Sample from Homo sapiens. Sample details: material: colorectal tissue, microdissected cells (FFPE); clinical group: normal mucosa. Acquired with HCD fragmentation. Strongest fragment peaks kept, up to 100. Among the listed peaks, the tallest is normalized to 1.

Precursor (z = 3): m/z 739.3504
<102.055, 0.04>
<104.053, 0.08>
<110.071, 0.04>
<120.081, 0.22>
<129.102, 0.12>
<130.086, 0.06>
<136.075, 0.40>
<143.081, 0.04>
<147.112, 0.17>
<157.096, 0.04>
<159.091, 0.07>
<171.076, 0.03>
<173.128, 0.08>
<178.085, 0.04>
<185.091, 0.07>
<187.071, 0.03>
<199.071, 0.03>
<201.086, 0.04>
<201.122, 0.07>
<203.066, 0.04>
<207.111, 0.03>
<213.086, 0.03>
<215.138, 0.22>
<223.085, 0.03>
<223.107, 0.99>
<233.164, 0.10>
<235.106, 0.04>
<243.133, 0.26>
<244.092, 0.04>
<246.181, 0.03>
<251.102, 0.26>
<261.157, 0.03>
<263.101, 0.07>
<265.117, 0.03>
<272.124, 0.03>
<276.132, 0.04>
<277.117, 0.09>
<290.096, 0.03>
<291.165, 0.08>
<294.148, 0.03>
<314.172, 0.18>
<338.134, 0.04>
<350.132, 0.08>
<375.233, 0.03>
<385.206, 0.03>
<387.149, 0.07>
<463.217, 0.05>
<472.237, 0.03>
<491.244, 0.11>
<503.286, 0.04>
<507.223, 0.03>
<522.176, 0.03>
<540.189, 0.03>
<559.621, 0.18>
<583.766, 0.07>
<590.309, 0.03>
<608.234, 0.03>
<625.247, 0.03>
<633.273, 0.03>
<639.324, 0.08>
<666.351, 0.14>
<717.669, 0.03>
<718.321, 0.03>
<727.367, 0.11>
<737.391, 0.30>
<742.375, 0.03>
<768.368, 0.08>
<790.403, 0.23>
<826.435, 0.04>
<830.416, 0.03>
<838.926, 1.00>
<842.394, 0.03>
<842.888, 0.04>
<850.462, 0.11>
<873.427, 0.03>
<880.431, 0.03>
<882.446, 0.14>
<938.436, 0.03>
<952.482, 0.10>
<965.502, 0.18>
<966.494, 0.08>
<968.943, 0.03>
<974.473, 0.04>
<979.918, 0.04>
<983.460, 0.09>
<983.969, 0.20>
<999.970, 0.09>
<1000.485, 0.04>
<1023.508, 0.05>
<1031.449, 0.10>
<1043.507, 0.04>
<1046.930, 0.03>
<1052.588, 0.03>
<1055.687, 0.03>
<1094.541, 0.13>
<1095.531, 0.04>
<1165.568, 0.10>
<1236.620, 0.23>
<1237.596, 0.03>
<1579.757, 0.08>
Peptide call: SYSDSPPGEEDLLVHVAEGSK (prob. 99%)
Mods: none
Molecular formula: C95H146N24O37
Monoisotopic mass: 2215.0281 Da
Mass error: +0.6 ppm
Bond coverage: 11 of 20
Organism: Homo sapiens
Stretches of unproven order: S1-Y2, P7-L13, A17-E18, G19-S20
Interpreted peaks: 102.055 [imm. E], 110.071 [imm. H], 129.102 [y1-H2O], 130.086 [y1-NH3], 136.075 [imm. Y], 147.112 [y1], 157.096 [int SP-CO], 185.091 [int SP], 187.071 [int GE], 201.086 [int AE], 203.066 [int SD], 223.107 [a2], 251.102 [b2], 290.096 [int SDS], 291.165 [y3], 338.134 [b3], 387.149 [int SDSP], 491.244 [y5], 522.176 [b5-H2O], 540.189 [b5], 590.309 [y6], 625.247 [int PPGEED], 727.367 [y7], 790.403 [y15++], 826.435 [y8], 830.416 [y16-NH3++], 838.926 [y16++], 873.427 [y17-H2O++], 882.446 [y17++], 974.473 [y19-H2O++], 983.460 [y19++], 983.969 [y19++ isotope]